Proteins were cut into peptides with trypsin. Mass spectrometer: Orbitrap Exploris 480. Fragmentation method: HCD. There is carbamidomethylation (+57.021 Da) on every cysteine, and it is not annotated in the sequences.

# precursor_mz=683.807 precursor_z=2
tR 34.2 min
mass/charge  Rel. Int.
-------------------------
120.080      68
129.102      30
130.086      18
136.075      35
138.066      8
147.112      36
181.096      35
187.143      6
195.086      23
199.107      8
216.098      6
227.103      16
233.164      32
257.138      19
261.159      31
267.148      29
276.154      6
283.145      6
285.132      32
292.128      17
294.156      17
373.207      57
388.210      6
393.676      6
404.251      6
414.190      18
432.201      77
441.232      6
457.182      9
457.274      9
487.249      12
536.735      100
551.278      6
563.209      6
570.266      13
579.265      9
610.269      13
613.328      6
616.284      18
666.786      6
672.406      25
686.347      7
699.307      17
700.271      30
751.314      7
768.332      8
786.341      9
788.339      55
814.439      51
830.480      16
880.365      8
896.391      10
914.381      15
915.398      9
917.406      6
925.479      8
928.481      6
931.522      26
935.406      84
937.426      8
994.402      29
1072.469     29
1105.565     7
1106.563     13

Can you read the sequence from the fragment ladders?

The precursor, m/z 683.807 with charge state 2+, has neutral mass 1365.599 Da.

y ladder (C-terminus first), start = water + proton (19.018):
y1 147.112: +128.094 = K
y2 276.154: +129.042 = E
y3 373.207: +97.053 = P
y4 487.249: +114.042 = N
y? 788.339: +301.090 = tentatively D + W, order unknown
y? 935.406: +147.067 = F
y? 1072.469: +137.063 = H
Between the last y ion and the whole peptide (MH+): 294.14 = perhaps F + F

Reading from the N-terminal end, the b series starts at a proton (1.007):
b? 432.201: +431.194 = a gap of unknown composition
b? 579.265: +147.064 = F
b? 751.314: +172.049 = tentatively D + G, order unknown
b? 880.365: +129.051 = E
b? 994.402: +114.037 = N
How far from the last b ion to MH+ minus water? 354.19 = a gap of unknown composition

Together the steps give [294.14]HF[172.049]ENPEK, with each open stretch written as its mass.

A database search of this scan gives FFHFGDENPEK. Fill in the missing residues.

294.14 = FF (calculated 294.137)
172.049 = GD (calculated 172.048)
Peptide mass: 1365.599 Da (calculated).

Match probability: 99%
Fragment annotation:
120.080	imm. F
129.102	y1-H2O
130.086	y1-NH3
147.112	y1
199.107	PE-CO internal
227.103	PE internal
257.138	FH-CO internal
267.148	a2
276.154	y2
285.132	FH internal
373.207	y3
414.190	b3-H2O
432.201	b3
457.182	HFGD internal
487.249	y4
536.735	y9++
551.278	a4
579.265	b4
610.269	y10++
751.314	b6
788.339	y7
880.365	b7
935.406	y8
994.402	b8
1072.469	y9